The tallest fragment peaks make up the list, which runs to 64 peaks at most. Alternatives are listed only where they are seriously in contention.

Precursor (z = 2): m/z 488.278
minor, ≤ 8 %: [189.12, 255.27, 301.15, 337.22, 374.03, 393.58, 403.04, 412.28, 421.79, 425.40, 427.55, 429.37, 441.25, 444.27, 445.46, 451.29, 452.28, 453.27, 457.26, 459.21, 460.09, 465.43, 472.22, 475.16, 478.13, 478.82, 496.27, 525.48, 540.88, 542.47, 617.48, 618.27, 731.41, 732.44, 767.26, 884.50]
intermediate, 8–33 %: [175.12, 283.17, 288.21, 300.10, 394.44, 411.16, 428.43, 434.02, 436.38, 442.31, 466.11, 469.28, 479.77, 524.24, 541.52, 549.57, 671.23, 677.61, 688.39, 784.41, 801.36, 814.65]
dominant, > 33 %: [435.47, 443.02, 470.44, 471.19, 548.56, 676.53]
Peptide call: [Carbamidomethyl]-NQQIFLR, probability 65%
What each peak is:
* 175.12 = y1
* 288.21 = y2
* 435.47 = y3
* 548.56 = y4
* 676.53 = y5
* 300.10 = b2
* 428.43 = b3
* 541.52 = b4
* 688.39 = b5
* 801.36 = b6
* 283.17 = b2-NH3
* 411.16 = b3-NH3
* 524.24 = b4-NH3
* 784.41 = b6-NH3
* 412.28 = b3-NH3 isotope
* 429.37 = b3 isotope
* 436.38 = y3 isotope
* 542.47 = b4 isotope
* 549.57 = y4 isotope
* 677.61 = y5 isotope

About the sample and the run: Organism(s): Mus musculus. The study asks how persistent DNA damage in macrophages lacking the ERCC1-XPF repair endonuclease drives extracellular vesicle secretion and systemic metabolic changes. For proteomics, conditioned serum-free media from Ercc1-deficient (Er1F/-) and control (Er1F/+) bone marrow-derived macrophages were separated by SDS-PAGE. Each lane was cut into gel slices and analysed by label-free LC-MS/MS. Digested with trypsin. The spectra were recorded on LTQ Orbitrap. Fragment m/z values are accurate only to about 0.5.